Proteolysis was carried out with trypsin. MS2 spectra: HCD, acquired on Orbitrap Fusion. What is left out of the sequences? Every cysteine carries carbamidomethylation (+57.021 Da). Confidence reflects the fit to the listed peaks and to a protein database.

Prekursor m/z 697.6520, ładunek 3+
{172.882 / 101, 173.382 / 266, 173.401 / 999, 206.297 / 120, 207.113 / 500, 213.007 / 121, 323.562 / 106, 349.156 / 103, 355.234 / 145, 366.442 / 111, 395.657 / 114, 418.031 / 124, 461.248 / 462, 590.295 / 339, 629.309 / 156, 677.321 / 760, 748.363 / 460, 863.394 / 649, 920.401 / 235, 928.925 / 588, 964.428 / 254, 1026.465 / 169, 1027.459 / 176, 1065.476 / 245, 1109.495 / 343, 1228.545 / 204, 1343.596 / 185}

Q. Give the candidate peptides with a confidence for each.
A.
  SFNYTHIYTTDASEAQSR 99%

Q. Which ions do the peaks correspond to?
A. y6 at 677.321; b7 at 863.394; y16(2+) at 928.925; a2 at 207.113; y4 at 461.248; y7 at 748.363; b9-H2O at 1109.495; y5 at 590.295; y9 at 964.428; y10 at 1065.476; y16-NH3(2+) at 920.401; b10 at 1228.545; b11 at 1343.596; b8 at 1026.465; b3 at 349.156

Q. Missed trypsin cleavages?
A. It has none.